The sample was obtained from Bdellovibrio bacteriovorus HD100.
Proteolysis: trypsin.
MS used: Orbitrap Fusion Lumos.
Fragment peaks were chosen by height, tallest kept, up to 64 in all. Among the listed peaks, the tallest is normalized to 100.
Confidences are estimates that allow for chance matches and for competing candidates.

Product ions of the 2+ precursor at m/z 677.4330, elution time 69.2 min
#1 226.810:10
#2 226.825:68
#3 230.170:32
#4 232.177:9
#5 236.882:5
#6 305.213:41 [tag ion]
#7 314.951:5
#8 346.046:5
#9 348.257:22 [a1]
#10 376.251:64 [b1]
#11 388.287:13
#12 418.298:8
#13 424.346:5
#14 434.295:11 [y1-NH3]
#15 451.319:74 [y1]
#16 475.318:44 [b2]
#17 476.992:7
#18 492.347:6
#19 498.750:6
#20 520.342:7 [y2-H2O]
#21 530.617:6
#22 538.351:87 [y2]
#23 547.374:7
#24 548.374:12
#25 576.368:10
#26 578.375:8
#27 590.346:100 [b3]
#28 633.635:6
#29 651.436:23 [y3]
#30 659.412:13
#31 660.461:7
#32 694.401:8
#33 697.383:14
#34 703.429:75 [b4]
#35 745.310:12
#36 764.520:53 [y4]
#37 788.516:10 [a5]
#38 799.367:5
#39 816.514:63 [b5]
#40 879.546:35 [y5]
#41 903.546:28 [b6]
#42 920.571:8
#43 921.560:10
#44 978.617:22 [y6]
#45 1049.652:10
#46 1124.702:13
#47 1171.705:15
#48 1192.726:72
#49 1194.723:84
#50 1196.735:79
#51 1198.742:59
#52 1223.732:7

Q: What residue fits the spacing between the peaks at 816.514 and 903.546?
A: A difference of 87.032 is observed; it matches serine (S), residue mass 87.032.

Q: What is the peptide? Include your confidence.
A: [+304.2071]-AVDLLSK[+304.2071]
Probability: 99%

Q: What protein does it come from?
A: Tetratricopeptide repeat protein (Bd3409, Q6MHX5), residues 603 to 609.

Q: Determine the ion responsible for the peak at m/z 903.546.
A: m/z 903.546: b6, the first 6 residues (AVDLLS), charge 1+.